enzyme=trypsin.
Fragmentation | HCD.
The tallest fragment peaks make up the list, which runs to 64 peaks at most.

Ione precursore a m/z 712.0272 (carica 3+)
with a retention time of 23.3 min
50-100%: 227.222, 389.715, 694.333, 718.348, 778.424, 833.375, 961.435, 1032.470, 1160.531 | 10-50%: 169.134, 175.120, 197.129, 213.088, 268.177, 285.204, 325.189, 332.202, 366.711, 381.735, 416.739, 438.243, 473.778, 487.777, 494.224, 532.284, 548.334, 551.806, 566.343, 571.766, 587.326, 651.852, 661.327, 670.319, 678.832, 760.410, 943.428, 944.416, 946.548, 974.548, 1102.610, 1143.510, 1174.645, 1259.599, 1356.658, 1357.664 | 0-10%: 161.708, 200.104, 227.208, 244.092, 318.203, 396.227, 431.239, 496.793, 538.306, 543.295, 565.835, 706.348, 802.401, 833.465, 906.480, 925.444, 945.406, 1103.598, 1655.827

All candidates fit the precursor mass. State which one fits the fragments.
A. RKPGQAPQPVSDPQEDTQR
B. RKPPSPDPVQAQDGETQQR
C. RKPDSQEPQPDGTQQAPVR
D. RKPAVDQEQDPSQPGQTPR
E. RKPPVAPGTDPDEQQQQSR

Candidate B.

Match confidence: 0.99
Fragment annotation: 169.13 PV-28 internal | 175.12 y1 | 197.13 PV internal | 200.10 QA internal | 213.09 PD internal | 244.09 QD internal | 268.18 b2-17 | 285.20 b2 | 325.19 PVQ internal | 332.20 b6^2 | 389.72 b7^2 | 396.23 PVQA internal | 431.24 y3 | 438.24 b8^2 | 487.78 b9^2 | 494.22 PPSPD internal | 532.28 y4 | 543.30 b10-17^2 | 548.33 b5-18 | 551.81 b10^2 | 566.34 b5 | 571.77 y10-18^2 | 587.33 b11^2 | 661.33 y5 | 670.32 y12-17^2 | 678.83 y12^2 | 706.35 p-17^3 | 718.35 y6 | 760.41 b7-18 | 778.42 b7 | 833.38 y7 | 925.44 y17^2 | 943.43 y8-18 | 944.42 y8-17 | 946.55 a9 | 961.44 y8 | 974.55 b9 | 1032.47 y9 | 1102.61 b10 | 1143.51 y10-17 | 1160.53 y10 | 1259.60 y11 | 1356.66 y12 | 1357.66 y12 isotope